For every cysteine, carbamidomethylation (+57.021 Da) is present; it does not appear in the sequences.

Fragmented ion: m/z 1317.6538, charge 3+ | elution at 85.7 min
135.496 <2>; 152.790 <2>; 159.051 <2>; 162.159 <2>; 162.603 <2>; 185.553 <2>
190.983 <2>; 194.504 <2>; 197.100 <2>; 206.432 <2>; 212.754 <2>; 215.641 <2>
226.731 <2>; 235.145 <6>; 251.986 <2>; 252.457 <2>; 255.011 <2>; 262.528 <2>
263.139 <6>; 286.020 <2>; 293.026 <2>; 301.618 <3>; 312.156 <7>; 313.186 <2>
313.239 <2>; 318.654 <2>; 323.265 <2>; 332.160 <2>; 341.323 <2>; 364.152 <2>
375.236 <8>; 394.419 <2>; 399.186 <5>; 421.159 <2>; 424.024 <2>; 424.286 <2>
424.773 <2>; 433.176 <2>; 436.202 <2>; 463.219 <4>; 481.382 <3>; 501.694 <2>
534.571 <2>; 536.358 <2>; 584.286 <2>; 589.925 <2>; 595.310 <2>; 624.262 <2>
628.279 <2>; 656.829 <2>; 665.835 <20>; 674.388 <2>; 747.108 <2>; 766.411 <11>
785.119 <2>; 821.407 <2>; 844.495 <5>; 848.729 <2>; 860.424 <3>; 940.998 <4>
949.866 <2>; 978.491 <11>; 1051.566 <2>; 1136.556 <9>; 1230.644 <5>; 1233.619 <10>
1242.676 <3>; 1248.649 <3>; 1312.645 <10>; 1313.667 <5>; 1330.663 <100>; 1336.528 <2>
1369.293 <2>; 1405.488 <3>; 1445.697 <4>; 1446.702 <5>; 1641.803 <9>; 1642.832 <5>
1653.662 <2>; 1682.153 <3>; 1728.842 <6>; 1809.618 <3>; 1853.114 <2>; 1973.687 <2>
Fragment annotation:
375.236,y3 +VTR
766.411,y6 +YID
978.491,y8 +PD
1136.556,y10 +GT
1233.619,y11 +P
1330.663,y12 +P
665.835,y12 2+
1445.697,y13 +D
1641.803,y15 +PV
821.407,y15 2+
1728.842,y16 +S
263.139,b2 +VY
463.219,b4 +AE
1312.645,y12-H2O
656.829,y12-H2O 2+
235.145,a2
312.156,internal-PVD
313.186,internal-PSK
364.152,internal-YAE
399.186,internal-SPVD
674.388,internal-PSKFTL
1446.702,y13 iso1
Proposed peptide: VYAENSAGLSSPSDPSKFTLAVSPVDPPGTPDYIDVTR as its M+1 isotope
Probability correct: 0.90
Modifications: none
Formula: C175H269N43O61
Calculated monoisotopic mass: 3948.9269 Da
Cleavages seen: 11 of 37

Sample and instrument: organism=Homo sapiens. Recorded for this sample: clinical group: histologically normal; time: fetal; material: heart; extract: basic reversed-phase peptide fractionation; method: basic reversed-phase fractionation, LTQ Orbitrap Elite; fraction: 09. Protein cleavage by trypsin. Fragmented using HCD.